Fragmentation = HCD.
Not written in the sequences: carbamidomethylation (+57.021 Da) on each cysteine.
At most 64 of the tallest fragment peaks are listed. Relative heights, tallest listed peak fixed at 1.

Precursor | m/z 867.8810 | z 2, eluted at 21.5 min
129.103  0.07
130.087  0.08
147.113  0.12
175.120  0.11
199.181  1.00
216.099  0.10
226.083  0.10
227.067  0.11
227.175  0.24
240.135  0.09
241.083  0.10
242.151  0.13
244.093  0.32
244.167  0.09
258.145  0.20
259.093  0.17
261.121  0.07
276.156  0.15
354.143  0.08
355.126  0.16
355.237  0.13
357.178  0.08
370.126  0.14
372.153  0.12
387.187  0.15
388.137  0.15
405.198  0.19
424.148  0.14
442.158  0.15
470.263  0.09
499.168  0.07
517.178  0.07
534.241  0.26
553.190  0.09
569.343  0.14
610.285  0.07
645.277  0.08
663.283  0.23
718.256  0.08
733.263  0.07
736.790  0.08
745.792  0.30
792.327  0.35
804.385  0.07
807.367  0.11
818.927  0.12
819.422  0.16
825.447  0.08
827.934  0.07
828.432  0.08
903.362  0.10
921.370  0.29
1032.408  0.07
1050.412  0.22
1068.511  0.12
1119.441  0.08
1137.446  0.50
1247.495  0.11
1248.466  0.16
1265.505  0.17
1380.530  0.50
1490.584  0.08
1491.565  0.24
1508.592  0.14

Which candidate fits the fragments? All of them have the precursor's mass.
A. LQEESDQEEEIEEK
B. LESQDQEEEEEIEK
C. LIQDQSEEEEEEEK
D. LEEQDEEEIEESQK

The peptide is LIQDQSEEEEEEEK (C). Matched ions (b and y): 4 for A, 2 for B, 15 for C and 1 for D.

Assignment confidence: high
Peaks accounted for:
y1-H2O+ 129.103
y1-NH3+ 130.087
y1+ 147.113
a2+ 199.181
int QS 216.099
b2+ 227.175
int EE-H2O 241.083
int IQ 242.151
int QD 244.093
y2-H2O+ 258.145
int EE 259.093
y2+ 276.156
b3+ 355.237
int IQD 357.178
int EEE-H2O 370.126
int QDQ 372.153
y3-H2O+ 387.187
int EEE 388.137
y3+ 405.198
b4+ 470.263
int EEEE 517.178
y4+ 534.241
y5-H2O+ 645.277
y5+ 663.283
y12-H2O++ 745.792
y6+ 792.327
y7-H2O+ 903.362
y7+ 921.370
y8-H2O+ 1032.408
y8+ 1050.412
y9-H2O+ 1119.441
y9+ 1137.446
y10-H2O+ 1247.495
y10-NH3+ 1248.466
y10+ 1265.505
y11+ 1380.530
y12-H2O+ 1490.584
y12-NH3+ 1491.565
y12+ 1508.592